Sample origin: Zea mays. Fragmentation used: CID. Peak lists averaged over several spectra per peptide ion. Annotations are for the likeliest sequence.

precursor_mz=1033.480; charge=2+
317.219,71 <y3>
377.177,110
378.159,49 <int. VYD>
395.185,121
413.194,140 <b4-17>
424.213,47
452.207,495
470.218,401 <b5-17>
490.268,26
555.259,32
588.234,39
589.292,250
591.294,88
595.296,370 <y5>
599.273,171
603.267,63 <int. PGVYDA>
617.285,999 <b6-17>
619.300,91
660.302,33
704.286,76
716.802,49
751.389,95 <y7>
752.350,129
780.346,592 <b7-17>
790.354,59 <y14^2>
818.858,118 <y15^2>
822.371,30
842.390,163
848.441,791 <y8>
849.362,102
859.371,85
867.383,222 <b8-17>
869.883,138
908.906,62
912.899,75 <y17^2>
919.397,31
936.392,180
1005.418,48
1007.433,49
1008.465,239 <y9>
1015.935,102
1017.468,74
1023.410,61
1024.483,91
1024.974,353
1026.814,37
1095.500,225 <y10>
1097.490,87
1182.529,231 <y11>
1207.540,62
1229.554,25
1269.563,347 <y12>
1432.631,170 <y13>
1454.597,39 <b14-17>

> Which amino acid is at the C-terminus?
Lysine, i.e. K.

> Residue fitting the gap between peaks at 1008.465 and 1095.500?
Here the gap is 87.035, a match for serine (S) with its residue mass of 87.032.

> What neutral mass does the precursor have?
Result 2064.945 Da; calc: (m/z − 1.00728) × 2.

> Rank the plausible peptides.
QLSTGFYSSSC(+57.02)PGVYDAVK
Match probability: 99%

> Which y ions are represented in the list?
y3, y5, y7, y8, y9, y10, y11, y12, y13, y14, y15 and y17.

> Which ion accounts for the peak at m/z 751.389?
The ion observed at m/z 751.389 is y7. It represents the last 7 residues (GVYDAVK), charge 1+.